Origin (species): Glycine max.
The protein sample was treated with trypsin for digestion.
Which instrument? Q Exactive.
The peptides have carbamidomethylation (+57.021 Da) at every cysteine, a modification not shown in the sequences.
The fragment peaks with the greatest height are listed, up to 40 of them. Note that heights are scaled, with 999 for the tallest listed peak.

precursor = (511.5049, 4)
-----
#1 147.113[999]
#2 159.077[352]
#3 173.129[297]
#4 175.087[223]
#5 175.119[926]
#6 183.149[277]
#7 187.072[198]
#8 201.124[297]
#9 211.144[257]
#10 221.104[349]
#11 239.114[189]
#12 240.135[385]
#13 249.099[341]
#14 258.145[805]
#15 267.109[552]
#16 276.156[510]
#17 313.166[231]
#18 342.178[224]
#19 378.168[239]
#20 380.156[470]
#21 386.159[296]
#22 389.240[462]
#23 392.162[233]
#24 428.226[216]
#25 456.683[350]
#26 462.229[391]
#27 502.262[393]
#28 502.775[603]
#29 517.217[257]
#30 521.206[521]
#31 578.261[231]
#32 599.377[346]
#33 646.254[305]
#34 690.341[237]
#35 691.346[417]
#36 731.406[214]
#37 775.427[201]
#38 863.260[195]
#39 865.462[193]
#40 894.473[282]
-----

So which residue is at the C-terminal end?
K, that is, lysine.

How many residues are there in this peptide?
Its length is 17 residues.

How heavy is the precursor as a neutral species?
It comes to 2041.990 Da, via (m/z − 1.00728) × 4.

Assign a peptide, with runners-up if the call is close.
(ac)-AEHHEHEEVKGESLLEK
Match confidence: probable

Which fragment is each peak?
147.113 [y1], 258.145 [y2-H2O], 521.206 [b8++], 276.156 [y2], 380.156 [b3], 389.240 [y3], 456.683 [b7++], 646.254 [b5], 517.217 [b4], 392.162 [b6++], 775.427 [y7]